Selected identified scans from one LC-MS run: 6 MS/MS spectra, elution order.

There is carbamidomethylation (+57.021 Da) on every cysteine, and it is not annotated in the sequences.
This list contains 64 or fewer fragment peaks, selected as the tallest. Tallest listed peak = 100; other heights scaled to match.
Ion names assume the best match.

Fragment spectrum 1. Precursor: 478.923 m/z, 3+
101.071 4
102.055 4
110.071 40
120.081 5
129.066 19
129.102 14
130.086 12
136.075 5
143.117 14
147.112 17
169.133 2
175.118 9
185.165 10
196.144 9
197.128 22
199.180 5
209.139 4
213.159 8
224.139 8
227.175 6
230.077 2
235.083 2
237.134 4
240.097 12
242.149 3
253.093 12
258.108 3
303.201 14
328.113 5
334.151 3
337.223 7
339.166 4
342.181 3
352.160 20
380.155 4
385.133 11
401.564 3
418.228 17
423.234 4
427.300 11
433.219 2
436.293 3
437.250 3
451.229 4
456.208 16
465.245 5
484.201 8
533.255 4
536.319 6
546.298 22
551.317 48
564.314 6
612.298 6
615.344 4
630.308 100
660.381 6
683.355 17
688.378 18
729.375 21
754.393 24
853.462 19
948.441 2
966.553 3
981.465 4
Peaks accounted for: a1 101.071, imm(H) 110.071, y1-H2O 129.102, y1-NH3 130.086, y1 147.112, internal VP-CO 169.133, internal IV-CO 185.165, internal VP 197.128, internal II-CO 199.180, internal HV-CO 209.139, internal IV 213.159, b2-H2O 224.139, internal II 227.175, internal HV 237.134, b2 242.149, internal DH 253.093, y3 303.201, internal PDD 328.113, b3-H2O 337.223, internal VDH 352.160, internal PDDG 385.133, y4 418.228, b4-H2O 436.293, internal VDHV 451.229, internal IVDH 465.245, internal PDDGV 484.201, y5 533.255, b5-H2O 551.317, y6-H2O 612.298, y6 630.308, b6-H2O 688.378, y7 729.375, y9 981.465
Possible identities:
* QIIVDHVPDDGVK | very high
Neutral mass: 1433.747 Da
Apparently also in the isolation window: EQVLIVAHGNSLR/3 at m/z 479.27, with y1 175.118, b2 258.108, y5 546.298, y6 683.355, y7 754.393, y8 853.462

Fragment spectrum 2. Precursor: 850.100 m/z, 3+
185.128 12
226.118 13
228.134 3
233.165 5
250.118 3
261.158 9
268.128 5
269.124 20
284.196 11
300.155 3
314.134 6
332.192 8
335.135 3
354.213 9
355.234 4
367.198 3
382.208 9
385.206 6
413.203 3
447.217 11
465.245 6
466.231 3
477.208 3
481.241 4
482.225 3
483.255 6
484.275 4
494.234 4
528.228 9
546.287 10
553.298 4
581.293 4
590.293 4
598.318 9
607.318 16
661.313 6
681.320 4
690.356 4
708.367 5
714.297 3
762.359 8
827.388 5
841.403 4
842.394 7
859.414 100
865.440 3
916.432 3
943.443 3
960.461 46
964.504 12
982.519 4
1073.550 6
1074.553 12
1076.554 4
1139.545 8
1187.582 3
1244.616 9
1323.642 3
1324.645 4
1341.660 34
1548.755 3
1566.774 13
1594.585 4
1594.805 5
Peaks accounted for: b2 185.128, internal PGA 226.118, internal NL 228.134, y2 261.158, internal PGN 269.124, b3 284.196, internal VAE 300.155, internal PTD 314.134, y3 332.192, b4 355.234, internal PGNL 382.208, internal PSTV 385.206, internal PTDV 413.203, y4 447.217, internal PGNLT 483.255, b5 484.275, internal PGAPGN 494.234, internal PTDVD 528.228, y5 546.287, b6-NH3 581.293, b6 598.318, y6 661.313, y7 762.359, y8-H2O 841.403, y8-NH3 842.394, y8 859.414, b9-H2O 865.440, y9 960.461, b10-H2O 964.504, b10 982.519, y10 1073.550, y11 1187.582, y12 1244.616, y13-H2O 1323.642, y13-NH3 1324.645, y13 1341.660, y16-H2O 1548.755, y16 1566.774
Possible identities:
* AIVAENPSTVPGAPGNLTPTDVDANK | very high
Neutral mass: 2547.278 Da

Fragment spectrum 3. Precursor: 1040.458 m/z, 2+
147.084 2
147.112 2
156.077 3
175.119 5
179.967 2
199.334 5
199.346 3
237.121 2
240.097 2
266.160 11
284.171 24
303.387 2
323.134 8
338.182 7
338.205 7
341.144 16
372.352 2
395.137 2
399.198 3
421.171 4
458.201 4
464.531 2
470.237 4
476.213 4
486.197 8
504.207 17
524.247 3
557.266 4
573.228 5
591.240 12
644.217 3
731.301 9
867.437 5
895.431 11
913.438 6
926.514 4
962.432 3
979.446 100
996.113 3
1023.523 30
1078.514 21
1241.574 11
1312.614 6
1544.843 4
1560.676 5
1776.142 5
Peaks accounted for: y1 175.119, b2-NH3 240.097, y2 338.182, b3-NH3 341.144, internal CAY 395.137, b4-NH3 504.207, y4 524.247, b5-NH3 591.240, y8 979.446, y9 1078.514, y10 1241.574, y11 1312.614
Possible identities:
* QQTYSCAYVPTQEGEYR | high
Neutral mass: 2078.901 Da

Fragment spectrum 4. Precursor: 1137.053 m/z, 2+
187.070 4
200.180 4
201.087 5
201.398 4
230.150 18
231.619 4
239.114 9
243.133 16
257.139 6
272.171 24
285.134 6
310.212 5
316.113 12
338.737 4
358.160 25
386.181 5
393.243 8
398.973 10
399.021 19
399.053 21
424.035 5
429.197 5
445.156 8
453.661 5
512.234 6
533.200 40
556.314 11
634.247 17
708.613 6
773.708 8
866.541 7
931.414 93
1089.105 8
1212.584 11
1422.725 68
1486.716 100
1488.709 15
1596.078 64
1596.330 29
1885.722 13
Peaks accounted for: internal DA 187.070, internal AE 201.087, internal TK 230.150, internal TH 239.114, b2 243.133, internal HF-CO 257.139, internal HF 285.134, internal PIV 310.212, internal EDA 316.113, b3 358.160, internal THF 386.181, b4 429.197, internal EDAE 445.156, y4 533.200, internal PIVM[+15.9949]V 556.314, y5 634.247, y8 931.414, y11-CH4SO 1212.584, b13-NH3 1422.725, y13 1486.716
Possible identities:
* LEDAETKPIVM[+15.9949]VPSITHFDD | high
Neutral mass: 2272.091 Da

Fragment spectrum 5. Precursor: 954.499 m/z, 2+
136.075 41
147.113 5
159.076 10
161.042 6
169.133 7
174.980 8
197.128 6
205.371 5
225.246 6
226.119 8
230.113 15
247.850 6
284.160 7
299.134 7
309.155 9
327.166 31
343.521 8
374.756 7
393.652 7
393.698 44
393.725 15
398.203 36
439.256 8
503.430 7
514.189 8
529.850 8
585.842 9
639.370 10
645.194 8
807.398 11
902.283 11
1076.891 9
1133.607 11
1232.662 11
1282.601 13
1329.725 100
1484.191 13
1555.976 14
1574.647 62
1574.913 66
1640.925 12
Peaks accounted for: imm(Y) 136.075, y1 147.113, b2 159.076, b3 230.113, internal SVP 284.160, internal PVLE 439.256, internal PVLESI 639.370, y10 1133.607, y11 1232.662, y12 1329.725
Possible identities:
* TGAYSVPVLESIDTTINK | high
Neutral mass: 1906.983 Da

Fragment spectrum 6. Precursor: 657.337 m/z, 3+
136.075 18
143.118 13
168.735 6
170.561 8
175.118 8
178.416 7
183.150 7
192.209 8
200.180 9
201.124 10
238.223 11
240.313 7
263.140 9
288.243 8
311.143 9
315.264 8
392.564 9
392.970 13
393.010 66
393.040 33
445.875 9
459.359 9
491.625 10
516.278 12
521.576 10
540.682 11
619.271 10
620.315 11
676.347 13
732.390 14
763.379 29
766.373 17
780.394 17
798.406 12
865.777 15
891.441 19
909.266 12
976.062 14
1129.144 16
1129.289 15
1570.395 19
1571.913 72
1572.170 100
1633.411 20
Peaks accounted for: y1 175.118, y6 676.347, y7 763.379, b8-H2O 780.394, b8 798.406, y8 891.441
Possible identities:
* QPTDSVLGPAIQSGMEALR | high
Neutral mass: 1968.989 Da

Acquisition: Organism: Schistosoma mansoni. Reanalysis of shotgun proteomics data from dissected esophageal fragments of adult Schistosoma mansoni worms, aimed at characterising esophageal gland proteins (such as MEG proteins) as potential vaccine antigens. The original design compared esophageal fragments with the posterior male body as a reference proteome. Conditions of this sample: material: esophageal fragment of adult worm; time: adult, 45 days after mouse infection. The protease used was trypsin. Data acquired on Q Exactive HF.